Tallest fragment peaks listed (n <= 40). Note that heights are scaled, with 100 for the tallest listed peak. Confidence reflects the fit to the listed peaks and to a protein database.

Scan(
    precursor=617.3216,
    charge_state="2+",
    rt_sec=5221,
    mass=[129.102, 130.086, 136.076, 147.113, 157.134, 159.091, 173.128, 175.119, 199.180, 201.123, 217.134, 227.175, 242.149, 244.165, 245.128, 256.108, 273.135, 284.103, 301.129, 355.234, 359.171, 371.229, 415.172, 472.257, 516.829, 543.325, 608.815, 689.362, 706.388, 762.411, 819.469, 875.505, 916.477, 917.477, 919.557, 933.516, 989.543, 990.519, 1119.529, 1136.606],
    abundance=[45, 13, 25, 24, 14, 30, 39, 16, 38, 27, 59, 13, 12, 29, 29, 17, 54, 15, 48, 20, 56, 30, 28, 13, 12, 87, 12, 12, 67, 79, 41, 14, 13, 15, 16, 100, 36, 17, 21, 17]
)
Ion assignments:
136.076 Y immonium
159.091 W immonium
173.128 internal SL-CO
175.119 y1+
201.123 internal SL
273.135 a2+
284.103 b2-NH3+
301.129 b2+
415.172 b3+
543.325 y5+
608.815 precursor-NH3++
689.362 y6-NH3+
706.388 y6+
819.469 y7+
933.516 y8+
Interpretation: NWNLYPASLR
Confidence: confident, 99%
Explained intensity: 48%

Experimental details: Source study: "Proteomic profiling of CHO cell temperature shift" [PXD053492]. Biological source: Cricetulus griseus. Experimental condition: strain: CHO-K1 (monoclonal antibody producing); material: cells; medium: SFM-II; treatment: 37 °C (no shift). The proteins were cleaved with trypsin. Mass spectrometer: Orbitrap Eclipse. Fragmentation method: HCD.